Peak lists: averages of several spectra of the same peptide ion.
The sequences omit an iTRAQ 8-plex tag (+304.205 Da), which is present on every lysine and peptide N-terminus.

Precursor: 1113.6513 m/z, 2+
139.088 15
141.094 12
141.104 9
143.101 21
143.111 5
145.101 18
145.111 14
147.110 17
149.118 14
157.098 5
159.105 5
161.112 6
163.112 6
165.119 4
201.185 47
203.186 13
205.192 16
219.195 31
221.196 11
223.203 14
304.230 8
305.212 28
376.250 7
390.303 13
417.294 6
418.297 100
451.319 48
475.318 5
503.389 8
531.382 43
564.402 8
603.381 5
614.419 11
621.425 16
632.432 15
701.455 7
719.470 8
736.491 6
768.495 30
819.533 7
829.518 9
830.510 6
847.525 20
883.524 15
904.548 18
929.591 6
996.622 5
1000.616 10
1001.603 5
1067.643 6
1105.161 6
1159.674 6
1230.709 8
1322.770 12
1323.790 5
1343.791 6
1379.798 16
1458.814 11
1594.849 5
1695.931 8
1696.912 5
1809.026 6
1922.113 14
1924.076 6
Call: LLTSQGPGTAIDFGLK - 99%
Modified residues: only the fixed ones
Formula: C87[13C]14H168N24[15N]2O29
Cleavages seen: 14 of 15
Protein: Protein/nucleic acid deglycase 3 (yajL, Q46948)
Peak annotations:
* 305.212 = whole tag
* 390.303 = a1
* 418.297 = b1
* 451.319 = y1
* 503.389 = a2
* 531.382 = b2
* 564.402 = y2
* 614.419 = b3-H2O
* 621.425 = y3
* 632.432 = b3
* 701.455 = b4-H2O
* 719.470 = b4
* 768.495 = y4
* 819.533 = a5
* 829.518 = b5-H2O
* 830.510 = b5-NH3
* 847.525 = b5
* 883.524 = y5
* 904.548 = b6
* 996.622 = y6
* 1001.603 = b7
* 1067.643 = y7
* 1105.161 = precursor-NH3 2+
* 1159.674 = b9
* 1230.709 = b10
* 1322.770 = y10
* 1323.790 = y10 isotope
* 1343.791 = b11
* 1379.798 = y11
* 1458.814 = b12
* 1695.931 = y14
* 1696.912 = y14 isotope
* 1809.026 = y15

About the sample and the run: The biological material was derived from Escherichia coli. Fragmentation | HCD.